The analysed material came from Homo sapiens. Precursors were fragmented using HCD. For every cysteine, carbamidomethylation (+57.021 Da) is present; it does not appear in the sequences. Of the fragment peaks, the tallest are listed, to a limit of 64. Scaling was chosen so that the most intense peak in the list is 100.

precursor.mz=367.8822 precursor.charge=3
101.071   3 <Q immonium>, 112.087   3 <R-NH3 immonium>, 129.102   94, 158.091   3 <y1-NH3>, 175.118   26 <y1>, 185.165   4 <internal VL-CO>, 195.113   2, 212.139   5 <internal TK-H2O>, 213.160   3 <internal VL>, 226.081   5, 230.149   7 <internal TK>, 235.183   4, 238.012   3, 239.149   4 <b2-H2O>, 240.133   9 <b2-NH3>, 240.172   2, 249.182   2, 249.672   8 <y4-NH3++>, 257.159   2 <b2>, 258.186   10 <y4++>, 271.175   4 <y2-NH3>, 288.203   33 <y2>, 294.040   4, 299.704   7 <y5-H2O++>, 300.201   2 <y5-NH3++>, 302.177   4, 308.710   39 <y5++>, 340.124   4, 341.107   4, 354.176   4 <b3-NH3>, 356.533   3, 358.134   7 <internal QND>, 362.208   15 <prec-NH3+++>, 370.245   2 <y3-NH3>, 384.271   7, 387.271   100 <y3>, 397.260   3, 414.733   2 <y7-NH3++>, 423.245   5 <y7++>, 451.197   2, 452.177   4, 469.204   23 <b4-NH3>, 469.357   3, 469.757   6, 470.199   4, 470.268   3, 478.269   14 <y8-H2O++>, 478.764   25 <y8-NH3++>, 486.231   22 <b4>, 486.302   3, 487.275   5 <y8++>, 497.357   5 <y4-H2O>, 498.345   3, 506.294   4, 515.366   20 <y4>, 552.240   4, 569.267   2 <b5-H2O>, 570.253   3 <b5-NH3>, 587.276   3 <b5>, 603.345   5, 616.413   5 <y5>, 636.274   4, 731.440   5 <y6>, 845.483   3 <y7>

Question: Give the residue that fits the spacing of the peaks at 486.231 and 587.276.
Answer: The interval measures 101.045 and matches threonine (T), residue mass 101.048.

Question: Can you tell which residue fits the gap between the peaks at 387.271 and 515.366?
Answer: Difference 128.095, in line with lysine (K) (residue mass 128.095).

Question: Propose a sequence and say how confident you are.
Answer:
1. KQNDTKVLR [99%]

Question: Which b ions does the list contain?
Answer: b2, b4 and b5.

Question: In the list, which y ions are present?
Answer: y1, y2, y3, y4, y5, y6, y7 and y8.

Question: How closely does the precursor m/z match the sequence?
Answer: Calculated m/z: 367.8840; error: -4.9 ppm.